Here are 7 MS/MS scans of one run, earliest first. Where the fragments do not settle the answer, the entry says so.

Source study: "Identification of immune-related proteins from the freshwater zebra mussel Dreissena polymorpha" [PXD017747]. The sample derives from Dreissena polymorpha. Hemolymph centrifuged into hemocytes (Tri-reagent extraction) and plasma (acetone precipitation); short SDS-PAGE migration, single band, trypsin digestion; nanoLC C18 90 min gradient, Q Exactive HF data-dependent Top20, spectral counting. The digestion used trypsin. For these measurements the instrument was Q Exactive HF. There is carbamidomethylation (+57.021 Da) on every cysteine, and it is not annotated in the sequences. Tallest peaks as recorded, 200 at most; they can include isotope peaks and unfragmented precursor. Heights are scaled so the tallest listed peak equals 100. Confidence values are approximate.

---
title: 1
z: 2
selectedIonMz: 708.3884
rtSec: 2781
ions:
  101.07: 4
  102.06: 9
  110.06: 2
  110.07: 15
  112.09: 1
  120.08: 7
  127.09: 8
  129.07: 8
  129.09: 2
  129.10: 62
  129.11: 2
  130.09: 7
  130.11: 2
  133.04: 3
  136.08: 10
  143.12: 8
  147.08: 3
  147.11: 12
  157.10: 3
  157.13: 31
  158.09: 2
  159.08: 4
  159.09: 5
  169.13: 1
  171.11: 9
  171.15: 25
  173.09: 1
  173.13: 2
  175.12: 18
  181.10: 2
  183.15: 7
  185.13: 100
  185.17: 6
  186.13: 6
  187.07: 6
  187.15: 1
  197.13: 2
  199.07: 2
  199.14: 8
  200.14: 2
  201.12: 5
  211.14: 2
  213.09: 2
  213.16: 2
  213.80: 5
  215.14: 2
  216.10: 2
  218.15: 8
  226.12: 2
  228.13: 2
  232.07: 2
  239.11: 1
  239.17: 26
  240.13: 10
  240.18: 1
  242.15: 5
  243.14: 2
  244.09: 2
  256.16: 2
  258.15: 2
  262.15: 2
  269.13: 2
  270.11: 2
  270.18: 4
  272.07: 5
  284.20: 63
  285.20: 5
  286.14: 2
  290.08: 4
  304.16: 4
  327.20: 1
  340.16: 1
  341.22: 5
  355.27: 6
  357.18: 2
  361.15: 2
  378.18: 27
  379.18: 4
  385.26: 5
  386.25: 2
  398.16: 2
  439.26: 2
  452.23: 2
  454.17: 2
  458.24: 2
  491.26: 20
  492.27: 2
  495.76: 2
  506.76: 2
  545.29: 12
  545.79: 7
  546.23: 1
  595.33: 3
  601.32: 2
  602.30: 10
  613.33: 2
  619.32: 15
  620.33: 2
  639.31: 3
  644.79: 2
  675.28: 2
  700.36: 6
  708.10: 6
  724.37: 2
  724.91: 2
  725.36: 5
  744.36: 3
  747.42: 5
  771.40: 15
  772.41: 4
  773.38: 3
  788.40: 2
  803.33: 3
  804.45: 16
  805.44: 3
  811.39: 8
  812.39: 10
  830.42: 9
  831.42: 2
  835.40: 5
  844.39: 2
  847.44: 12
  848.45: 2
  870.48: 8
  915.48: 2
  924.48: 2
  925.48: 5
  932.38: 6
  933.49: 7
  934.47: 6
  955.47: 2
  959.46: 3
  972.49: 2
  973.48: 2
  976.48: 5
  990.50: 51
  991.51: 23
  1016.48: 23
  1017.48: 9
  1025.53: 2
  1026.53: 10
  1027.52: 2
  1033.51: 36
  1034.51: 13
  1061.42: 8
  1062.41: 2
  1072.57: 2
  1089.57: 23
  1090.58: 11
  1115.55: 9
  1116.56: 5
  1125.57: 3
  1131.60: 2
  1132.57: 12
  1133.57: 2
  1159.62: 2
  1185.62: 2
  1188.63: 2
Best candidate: LAVVGEGK[+43.0058]QLCAK
P(correct): 85%
Other possibilities: none found
Ion assignments: 147.11: y1 | 218.15: y2 | 378.18: y3 | 491.26: y4 | 619.32: y5 | 847.44: y7 | 976.48: y8 | 1033.51: y9 | 1132.57: y10 | 185.13: b2 | 284.20: b3 | 129.10: y1-H2O | 130.09: y1-NH3 | 200.14: y2-H2O | 201.12: y2-NH3 | 361.15: y3-NH3 | 602.30: y5-NH3 | 830.42: y7-NH3 | 959.46: y8-NH3 | 1016.48: y9-NH3 | 1115.55: y10-NH3 | 157.13: a2 | 143.12: internal-AV-CO | 157.10: internal-VG | 159.08: internal-GE-CO | 171.11: internal-AV | 171.15: internal-VV-CO | 187.07: internal-GE | 199.14: internal-VV | 232.07: internal-CA | 242.15: internal-QL | 244.09: internal-GEG | 256.16: internal-VVG | 270.18: internal-AVV | 286.14: internal-VGE | 327.20: internal-AVVG | 101.07: imm(Q) | 102.06: imm(E) | 133.04: imm(C(cam)) | 130.11: y1-H2O isotope | 186.13: b2 isotope | 285.20: b3 isotope | 379.18: y3 isotope | 492.27: y4 isotope | 620.33: y5 isotope | 831.42: y7-NH3 isotope | 848.45: y7 isotope | 1017.48: y9-NH3 isotope | 1034.51: y9 isotope | 1133.57: y10 isotope

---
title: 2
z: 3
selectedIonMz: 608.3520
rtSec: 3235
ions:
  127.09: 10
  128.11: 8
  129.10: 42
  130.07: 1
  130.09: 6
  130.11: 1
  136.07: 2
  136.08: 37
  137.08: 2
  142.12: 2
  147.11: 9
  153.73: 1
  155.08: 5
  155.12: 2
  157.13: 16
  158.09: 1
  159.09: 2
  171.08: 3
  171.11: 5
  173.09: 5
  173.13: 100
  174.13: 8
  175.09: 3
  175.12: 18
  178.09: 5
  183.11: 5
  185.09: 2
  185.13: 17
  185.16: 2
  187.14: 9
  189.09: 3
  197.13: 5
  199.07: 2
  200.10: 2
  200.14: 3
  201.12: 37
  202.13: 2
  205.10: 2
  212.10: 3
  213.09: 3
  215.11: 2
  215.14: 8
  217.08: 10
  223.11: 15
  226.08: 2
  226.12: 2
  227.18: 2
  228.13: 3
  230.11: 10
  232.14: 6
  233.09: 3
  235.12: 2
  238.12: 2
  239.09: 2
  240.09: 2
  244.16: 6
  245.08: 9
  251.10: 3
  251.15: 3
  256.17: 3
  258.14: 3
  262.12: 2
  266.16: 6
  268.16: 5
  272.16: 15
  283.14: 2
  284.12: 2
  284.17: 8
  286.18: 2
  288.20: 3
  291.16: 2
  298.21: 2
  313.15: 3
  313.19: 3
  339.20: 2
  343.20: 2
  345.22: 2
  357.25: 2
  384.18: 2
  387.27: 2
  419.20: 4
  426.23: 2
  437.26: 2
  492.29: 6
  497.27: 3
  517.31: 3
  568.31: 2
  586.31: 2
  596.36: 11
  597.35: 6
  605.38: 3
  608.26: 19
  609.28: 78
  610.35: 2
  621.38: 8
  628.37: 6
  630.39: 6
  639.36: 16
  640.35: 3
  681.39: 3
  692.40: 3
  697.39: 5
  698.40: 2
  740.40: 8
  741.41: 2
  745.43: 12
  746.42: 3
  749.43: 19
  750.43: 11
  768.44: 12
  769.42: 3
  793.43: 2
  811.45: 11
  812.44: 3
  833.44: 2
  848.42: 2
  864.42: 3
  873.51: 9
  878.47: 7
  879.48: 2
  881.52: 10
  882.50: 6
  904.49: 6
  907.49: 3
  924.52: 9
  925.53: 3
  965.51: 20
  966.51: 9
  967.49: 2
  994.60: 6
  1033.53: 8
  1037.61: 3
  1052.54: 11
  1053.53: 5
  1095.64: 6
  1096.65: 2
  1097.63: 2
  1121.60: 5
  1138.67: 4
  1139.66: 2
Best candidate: TVALATQTLLATPSK[+43.0058]HK
P(correct): 85%
Other possibilities: none found
Ion assignments: 147.11: y1 | 284.17: y2 | 639.36: y5 | 740.40: y6 | 811.45: y7 | 924.52: y8 | 1037.61: y9 | 1138.67: y10 | 201.12: b2 | 272.16: b3 | 129.10: y1-H2O | 130.09: y1-NH3 | 266.16: y2-H2O | 793.43: y7-H2O | 907.49: y8-NH3 | 183.11: b2-H2O | 768.44: b8-H2O | 769.42: b8-NH3 | 881.52: b9-H2O | 882.50: b9-NH3 | 994.60: b10-H2O | 173.13: a2 | 244.16: a3 | 256.17: internal-ALA | 268.16: internal-LAT-H2O | 286.18: internal-LAT | 298.21: internal-LLA | 343.20: internal-QTL | 130.11: y1-H2O isotope | 174.13: a2 isotope | 202.13: b2 isotope | 925.53: y8 isotope

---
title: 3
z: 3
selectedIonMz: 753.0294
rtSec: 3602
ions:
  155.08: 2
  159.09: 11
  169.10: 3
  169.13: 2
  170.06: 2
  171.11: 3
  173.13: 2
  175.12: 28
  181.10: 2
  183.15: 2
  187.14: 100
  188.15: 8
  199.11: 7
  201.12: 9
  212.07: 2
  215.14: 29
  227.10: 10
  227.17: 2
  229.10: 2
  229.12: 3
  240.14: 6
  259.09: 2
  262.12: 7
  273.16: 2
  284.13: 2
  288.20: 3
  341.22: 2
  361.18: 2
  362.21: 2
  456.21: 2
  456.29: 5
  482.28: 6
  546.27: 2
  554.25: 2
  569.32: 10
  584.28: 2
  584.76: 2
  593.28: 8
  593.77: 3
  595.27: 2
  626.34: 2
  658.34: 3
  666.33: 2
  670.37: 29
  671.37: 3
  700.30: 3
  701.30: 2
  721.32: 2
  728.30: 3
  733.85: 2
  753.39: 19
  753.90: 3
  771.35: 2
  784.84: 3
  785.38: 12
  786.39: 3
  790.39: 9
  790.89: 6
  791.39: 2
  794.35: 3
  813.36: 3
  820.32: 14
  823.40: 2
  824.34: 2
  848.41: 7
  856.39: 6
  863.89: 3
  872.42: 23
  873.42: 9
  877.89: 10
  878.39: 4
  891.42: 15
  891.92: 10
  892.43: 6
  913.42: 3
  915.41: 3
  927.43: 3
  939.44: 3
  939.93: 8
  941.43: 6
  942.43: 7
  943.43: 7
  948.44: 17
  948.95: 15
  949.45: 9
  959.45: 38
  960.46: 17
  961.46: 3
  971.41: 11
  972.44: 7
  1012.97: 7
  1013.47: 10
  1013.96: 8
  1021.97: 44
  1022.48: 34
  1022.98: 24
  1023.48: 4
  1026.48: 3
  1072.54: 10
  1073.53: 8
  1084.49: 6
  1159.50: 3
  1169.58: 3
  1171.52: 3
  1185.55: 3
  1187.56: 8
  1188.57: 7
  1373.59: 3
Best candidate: TLFNSDIEKDISSDTSGHLR and a sodium ion in place of a proton (+21.982 Da), position not fixed by the fragments
P(correct): 90%
Other possibilities: none found
Ion assignments: 175.12: y1 | 288.20: y2 | 482.28: y4 | 569.32: y5 | 670.37: y6 | 785.38: y7 | 872.42: y8 | 959.45: y9 | 1072.54: y10 | 1187.56: y11 | 658.34: y12++ | 733.85: y13++ | 790.39: y14++ | 891.42: y16++ | 948.44: y17++ | 1021.97: y18++ | 215.14: b2 | 362.21: b3 | 942.43: b8 | 1185.55: b10 | 593.28: b10++ | 794.35: b14++ | 941.43: y9-H2O | 939.44: y17-H2O++ | 939.93: y17-NH3++ | 1012.97: y18-H2O++ | 1013.47: y18-NH3++ | 584.28: b10-H2O++ | 584.76: b10-NH3++ | 187.14: a2 | 173.13: internal-IS-CO | 201.12: internal-IS | 229.12: internal-DI | 262.12: internal-FN | 188.15: a2 isotope | 593.77: b10++ isotope | 671.37: y6 isotope | 786.39: y7 isotope | 790.89: y14++ isotope | 791.39: y14++ 2nd isotope | 873.42: y8 isotope | 891.92: y16++ isotope | 943.43: b8 isotope | 948.95: y17++ isotope | 949.45: y17++ 2nd isotope | 960.46: y9 isotope | 961.46: y9 2nd isotope | 1013.96: y18-NH3++ isotope | 1022.48: y18++ isotope | 1022.98: y18++ 2nd isotope | 1023.48: y18++ 3rd isotope

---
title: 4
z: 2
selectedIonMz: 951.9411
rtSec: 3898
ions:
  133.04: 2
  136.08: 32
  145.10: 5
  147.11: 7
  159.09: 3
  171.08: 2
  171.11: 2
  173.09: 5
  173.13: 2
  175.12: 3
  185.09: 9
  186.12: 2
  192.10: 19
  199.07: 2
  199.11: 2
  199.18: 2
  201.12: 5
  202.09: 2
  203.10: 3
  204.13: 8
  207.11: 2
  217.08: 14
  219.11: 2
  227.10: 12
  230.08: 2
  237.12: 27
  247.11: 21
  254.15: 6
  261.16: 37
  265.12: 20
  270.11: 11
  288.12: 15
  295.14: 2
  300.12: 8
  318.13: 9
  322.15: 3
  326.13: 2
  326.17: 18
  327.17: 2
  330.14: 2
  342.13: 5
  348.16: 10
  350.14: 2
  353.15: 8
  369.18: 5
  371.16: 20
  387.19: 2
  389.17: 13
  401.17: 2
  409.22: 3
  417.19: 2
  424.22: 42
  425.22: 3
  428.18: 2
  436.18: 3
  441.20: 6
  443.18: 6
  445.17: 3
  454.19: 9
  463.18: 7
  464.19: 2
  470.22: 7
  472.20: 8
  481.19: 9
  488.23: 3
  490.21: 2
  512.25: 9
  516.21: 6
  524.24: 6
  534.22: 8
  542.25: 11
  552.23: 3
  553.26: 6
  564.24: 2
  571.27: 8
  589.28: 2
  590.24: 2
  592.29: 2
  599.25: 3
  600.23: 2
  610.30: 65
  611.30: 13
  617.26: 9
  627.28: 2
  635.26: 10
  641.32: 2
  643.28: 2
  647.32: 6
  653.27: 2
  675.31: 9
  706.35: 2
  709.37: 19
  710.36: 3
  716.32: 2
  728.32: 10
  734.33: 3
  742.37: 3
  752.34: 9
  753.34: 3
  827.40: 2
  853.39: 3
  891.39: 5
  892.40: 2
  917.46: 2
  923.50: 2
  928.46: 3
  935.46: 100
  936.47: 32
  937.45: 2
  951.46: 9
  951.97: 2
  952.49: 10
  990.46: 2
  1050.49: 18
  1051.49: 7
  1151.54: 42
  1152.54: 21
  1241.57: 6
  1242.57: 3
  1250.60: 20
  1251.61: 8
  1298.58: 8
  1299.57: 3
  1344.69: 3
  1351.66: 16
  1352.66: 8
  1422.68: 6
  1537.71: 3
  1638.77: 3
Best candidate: YTTN[+0.9840]ATVTDPEVWYGGK
P(correct): 99%
Other possibilities: none found
Ion assignments: 147.11: y1 | 204.13: y2 | 261.16: y3 | 424.22: y4 | 610.30: y5 | 709.37: y6 | 935.46: y8 | 1050.49: y9 | 1151.54: y10 | 1250.60: y11 | 1351.66: y12 | 1422.68: y13 | 1537.71: y14 | 1638.77: y15 | 265.12: b2 | 481.19: b4 | 552.23: b5 | 653.27: b6 | 752.34: b7 | 853.39: b8 | 186.12: y2-H2O | 917.46: y8-H2O | 247.11: b2-H2O | 348.16: b3-H2O | 463.18: b4-H2O | 534.22: b5-H2O | 635.26: b6-H2O | 734.33: b7-H2O | 237.12: a2 | 524.24: a5 | 145.10: internal-AT-CO | 173.09: internal-AT | 173.13: internal-TV-CO | 185.09: internal-TT-H2O | 199.07: internal-TN[+0.9840]-H2O | 199.11: internal-PE-CO | 201.12: internal-TV | 203.10: internal-TT | 217.08: internal-TN[+0.9840] | 227.10: internal-PE | 270.11: internal-TN[+0.9840]A-H2O | 288.12: internal-TN[+0.9840]A | 300.12: internal-TTN[+0.9840]-H2O | 318.13: internal-TTN[+0.9840] | 326.17: internal-PEV | 342.13: internal-DPE | 387.19: internal-N[+0.9840]ATV | 389.17: internal-TTN[+0.9840]A | 441.20: internal-DPEV | 464.19: internal-WYGG | 512.25: internal-PEVW | 675.31: internal-PEVWY | 136.08: imm(Y) | 159.09: imm(W) | 327.17: internal-PEV isotope | 425.22: y4 isotope | 611.30: y5 isotope | 710.36: y6 isotope | 753.34: b7 isotope | 936.47: y8 isotope | 1051.49: y9 isotope | 1152.54: y10 isotope | 1251.61: y11 isotope | 1352.66: y12 isotope

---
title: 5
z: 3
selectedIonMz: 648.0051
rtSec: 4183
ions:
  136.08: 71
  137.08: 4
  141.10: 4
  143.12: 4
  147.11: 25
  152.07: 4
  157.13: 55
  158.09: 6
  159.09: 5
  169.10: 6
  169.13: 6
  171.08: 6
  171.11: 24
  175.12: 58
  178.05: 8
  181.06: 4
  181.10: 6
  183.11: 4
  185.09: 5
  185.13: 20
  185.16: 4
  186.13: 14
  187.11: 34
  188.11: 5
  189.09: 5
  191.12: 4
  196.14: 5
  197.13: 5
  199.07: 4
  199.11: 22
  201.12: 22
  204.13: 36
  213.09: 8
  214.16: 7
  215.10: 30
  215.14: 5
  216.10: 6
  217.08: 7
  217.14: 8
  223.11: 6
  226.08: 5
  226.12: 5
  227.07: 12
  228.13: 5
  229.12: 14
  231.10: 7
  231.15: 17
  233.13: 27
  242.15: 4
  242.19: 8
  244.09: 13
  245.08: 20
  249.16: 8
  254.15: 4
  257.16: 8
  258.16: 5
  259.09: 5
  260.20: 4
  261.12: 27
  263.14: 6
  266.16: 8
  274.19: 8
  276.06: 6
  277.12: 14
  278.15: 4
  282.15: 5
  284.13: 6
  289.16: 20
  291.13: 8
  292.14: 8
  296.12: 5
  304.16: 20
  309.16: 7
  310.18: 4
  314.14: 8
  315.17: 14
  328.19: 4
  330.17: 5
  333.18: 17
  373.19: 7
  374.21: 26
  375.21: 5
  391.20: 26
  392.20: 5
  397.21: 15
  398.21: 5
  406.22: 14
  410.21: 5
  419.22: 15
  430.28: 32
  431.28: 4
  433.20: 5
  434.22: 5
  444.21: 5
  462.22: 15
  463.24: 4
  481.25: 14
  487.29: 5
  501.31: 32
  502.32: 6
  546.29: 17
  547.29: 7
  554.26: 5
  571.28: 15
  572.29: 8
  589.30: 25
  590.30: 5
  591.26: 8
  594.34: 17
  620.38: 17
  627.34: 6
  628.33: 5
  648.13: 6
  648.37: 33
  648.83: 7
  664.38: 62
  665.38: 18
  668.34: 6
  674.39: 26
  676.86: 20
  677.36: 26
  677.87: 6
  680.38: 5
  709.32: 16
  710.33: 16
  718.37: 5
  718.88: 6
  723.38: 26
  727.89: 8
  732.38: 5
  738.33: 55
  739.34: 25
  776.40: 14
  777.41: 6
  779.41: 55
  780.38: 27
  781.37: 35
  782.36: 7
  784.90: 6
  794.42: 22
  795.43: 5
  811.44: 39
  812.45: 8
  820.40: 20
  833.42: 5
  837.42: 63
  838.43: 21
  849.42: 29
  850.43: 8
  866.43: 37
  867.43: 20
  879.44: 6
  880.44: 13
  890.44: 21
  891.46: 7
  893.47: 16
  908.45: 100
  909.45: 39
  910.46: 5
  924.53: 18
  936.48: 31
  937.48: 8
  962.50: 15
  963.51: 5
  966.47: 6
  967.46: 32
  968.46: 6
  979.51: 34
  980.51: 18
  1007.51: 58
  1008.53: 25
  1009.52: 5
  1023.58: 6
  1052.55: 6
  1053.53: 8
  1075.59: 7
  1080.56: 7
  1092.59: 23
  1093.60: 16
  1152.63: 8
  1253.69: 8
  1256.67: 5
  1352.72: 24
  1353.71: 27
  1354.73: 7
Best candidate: KFDPTPYLLKFEEEGK selected as M+1
P(correct): 99%
Other possibilities: none found
Ion assignments: 147.11: y1 | 204.13: y2 | 333.18: y3 | 462.22: y4 | 591.26: y5 | 738.33: y6 | 866.43: y7 | 979.51: y8 | 1092.59: y9 | 628.33: y10++ | 1352.72: y11 | 676.86: y11++ | 833.42: y14++ | 391.20: b3 | 589.30: b5 | 849.42: b7 | 962.50: b8 | 1075.59: b9 | 186.13: y2-H2O | 187.11: y2-NH3 | 315.17: y3-H2O | 444.21: y4-H2O | 481.25: y8-H2O++ | 718.37: y12-H2O++ | 718.88: y12-NH3++ | 258.16: b2-H2O | 373.19: b3-H2O | 571.28: b5-H2O | 668.34: b6-H2O | 296.12: internal-DPT-H2O | 314.14: internal-DPT | 487.29: internal-PYLL | 136.08: imm(Y) | 137.08: imm(Y) isotope | 188.11: y2-NH3 isotope | 392.20: b3 isotope | 572.29: b5-H2O isotope | 677.36: y11++ isotope | 850.43: b7 isotope | 867.43: y7 isotope | 963.51: b8 isotope | 980.51: y8 isotope | 1093.60: y9 isotope

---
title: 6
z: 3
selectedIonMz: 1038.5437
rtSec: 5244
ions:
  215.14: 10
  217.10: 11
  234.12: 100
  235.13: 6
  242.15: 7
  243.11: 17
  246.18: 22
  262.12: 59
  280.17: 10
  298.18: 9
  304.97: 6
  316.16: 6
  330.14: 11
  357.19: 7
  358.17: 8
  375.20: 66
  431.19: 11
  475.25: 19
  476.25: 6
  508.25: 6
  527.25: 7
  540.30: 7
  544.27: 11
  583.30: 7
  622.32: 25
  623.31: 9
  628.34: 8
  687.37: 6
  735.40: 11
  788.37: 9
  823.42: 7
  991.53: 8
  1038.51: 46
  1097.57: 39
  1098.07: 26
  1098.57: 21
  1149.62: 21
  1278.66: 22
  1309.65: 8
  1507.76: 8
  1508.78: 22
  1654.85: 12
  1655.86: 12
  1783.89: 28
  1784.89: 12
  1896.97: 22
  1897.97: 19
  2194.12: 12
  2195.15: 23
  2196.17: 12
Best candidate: NFITSNQLPTVIEFTQESAQKIFGGDVK selected as M+2
P(correct): 90%
Other possibilities: none found
Ion assignments: 246.18: y2 | 475.25: y5 | 622.32: y6 | 735.40: y7 | 1149.62: y11 | 1278.66: y12 | 1507.76: y14 | 1654.85: y15 | 1783.89: y16 | 1896.97: y17 | 2194.12: y20 | 1097.57: y20++ | 262.12: b2 | 375.20: b3 | 357.19: b3-H2O | 358.17: b3-NH3 | 788.37: b7-NH3 | 234.12: a2 | 215.14: internal-IT | 242.15: internal-QL | 243.11: internal-NQ | 280.17: internal-PTV-H2O | 298.18: internal-PTV | 330.14: internal-SNQ | 431.19: internal-TSNQ | 540.30: internal-PTVIE | 687.37: internal-PTVIEF | 235.13: a2 isotope | 476.25: y5 isotope | 1098.07: y20++ isotope | 1098.57: y20++ 2nd isotope | 1655.86: y15 isotope | 1784.89: y16 isotope | 1897.97: y17 isotope

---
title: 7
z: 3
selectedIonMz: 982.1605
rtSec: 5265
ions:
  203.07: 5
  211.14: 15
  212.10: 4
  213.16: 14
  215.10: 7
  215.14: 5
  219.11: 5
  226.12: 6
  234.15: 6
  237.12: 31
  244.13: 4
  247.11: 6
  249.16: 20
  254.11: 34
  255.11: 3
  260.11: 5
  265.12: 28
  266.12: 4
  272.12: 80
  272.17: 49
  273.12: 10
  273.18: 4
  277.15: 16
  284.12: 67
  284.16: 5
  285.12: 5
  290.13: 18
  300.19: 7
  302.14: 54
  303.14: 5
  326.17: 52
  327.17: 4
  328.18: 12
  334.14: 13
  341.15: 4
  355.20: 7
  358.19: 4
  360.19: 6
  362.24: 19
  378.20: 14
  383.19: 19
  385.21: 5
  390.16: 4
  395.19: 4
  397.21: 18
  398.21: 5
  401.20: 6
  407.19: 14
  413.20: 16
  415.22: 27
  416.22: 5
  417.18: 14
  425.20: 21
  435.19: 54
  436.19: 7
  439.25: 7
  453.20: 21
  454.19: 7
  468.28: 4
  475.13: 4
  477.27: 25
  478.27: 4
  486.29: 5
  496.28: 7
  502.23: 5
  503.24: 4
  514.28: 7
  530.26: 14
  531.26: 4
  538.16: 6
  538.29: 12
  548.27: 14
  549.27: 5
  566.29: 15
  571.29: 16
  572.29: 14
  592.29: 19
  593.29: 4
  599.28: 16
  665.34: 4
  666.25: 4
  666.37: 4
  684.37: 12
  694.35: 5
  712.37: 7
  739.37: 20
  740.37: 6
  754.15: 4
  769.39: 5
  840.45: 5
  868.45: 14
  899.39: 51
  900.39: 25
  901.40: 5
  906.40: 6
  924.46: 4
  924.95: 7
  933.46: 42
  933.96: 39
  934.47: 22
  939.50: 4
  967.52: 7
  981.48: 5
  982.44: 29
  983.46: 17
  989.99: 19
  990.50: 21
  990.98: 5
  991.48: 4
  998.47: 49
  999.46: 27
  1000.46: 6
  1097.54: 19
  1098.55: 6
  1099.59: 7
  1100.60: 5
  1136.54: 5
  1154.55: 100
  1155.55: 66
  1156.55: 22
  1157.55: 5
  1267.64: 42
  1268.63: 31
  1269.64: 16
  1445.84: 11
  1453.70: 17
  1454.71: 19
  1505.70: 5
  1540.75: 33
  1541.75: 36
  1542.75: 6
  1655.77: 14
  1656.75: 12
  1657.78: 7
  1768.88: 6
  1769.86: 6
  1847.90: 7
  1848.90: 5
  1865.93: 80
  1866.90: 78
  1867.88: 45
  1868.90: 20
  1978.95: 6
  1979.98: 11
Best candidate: TSTYIVDSVLPLDSWLGVVCFDDKSK
P(correct): 75%
Other possibilities: none found
Ion assignments: 234.15: y2 | 362.24: y3 | 477.27: y4 | 592.29: y5 | 739.37: y6 | 899.39: y7 | 998.47: y8 | 1097.54: y9 | 1154.55: y10 | 1267.64: y11 | 1453.70: y12 | 1540.75: y13 | 1655.77: y14 | 1768.88: y15 | 1865.93: y16 | 933.46: y16++ | 989.99: y17++ | 290.13: b3 | 453.20: b4 | 566.29: b5 | 665.34: b6 | 1136.54: y10-H2O | 1847.90: y16-H2O | 924.46: y16-H2O++ | 924.95: y16-NH3++ | 272.12: b3-H2O | 435.19: b4-H2O | 548.27: b5-H2O | 425.20: a4 | 538.29: a5 | 203.07: internal-DS | 211.14: internal-LP | 213.16: internal-IV | 215.10: internal-VD | 237.12: internal-TY-CO | 244.13: internal-DK | 247.11: internal-TY-H2O | 249.16: internal-YI-CO | 260.11: internal-VC | 265.12: internal-TY | 277.15: internal-YI | 284.12: internal-VDS-H2O | 300.19: internal-SVL | 302.14: internal-VDS | 326.17: internal-PLD | 328.18: internal-IVD | 360.19: internal-TYI-H2O | 378.20: internal-TYI | 401.20: internal-VDSV | 413.20: internal-PLDS | 415.22: internal-IVDS | 439.25: internal-LPLD | 502.23: internal-LDSW | 538.16: internal-CFDD | 599.28: internal-PLDSW | 712.37: internal-PLDSWL | 266.12: internal-TY isotope | 273.12: b3-H2O isotope | 285.12: internal-VDS-H2O isotope | 303.14: internal-VDS isotope | 327.17: internal-PLD isotope | 416.22: internal-IVDS isotope | 436.19: b4-H2O isotope | 478.27: y4 isotope | 549.27: b5-H2O isotope | 593.29: y5 isotope | 740.37: y6 isotope | 900.39: y7 isotope | 901.40: y7 2nd isotope | 933.96: y16++ isotope | 934.47: y16++ 2nd isotope | 990.50: y17++ isotope | 1155.55: y10 isotope | 1156.55: y10 2nd isotope | 1157.55: y10 3rd isotope | 1454.71: y12 isotope | 1541.75: y13 isotope | 1542.75: y13 2nd isotope | 1848.90: y16-H2O isotope